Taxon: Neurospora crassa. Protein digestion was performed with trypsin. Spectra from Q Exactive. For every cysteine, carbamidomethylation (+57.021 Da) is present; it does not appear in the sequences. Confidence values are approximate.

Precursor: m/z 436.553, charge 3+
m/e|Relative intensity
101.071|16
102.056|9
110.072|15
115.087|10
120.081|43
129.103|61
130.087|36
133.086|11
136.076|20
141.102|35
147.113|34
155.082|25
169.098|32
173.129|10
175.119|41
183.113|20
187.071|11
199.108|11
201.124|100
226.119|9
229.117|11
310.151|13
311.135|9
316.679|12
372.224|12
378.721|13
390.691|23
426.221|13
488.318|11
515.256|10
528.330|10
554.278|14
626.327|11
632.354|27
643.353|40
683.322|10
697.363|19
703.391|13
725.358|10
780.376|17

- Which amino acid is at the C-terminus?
  Arginine, written R.

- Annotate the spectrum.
  101.07  a1
102.06  imm(E)
110.07  imm(H)
175.12  y1
310.15  b3-H2O
311.14  b3-NH3
390.69  y6++
426.22  y3
554.28  y4
683.32  y5
780.38  y6

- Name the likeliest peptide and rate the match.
  QAQVTPEQHNR
Match confidence: 0.99
Also possible: none in contention

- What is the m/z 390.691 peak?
  m/z: 390.691 | Ion: y6++ | Description: the last 6 residues (PEQHNR), charge 2+

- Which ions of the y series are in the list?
  y1, y3, y4, y5 and y6.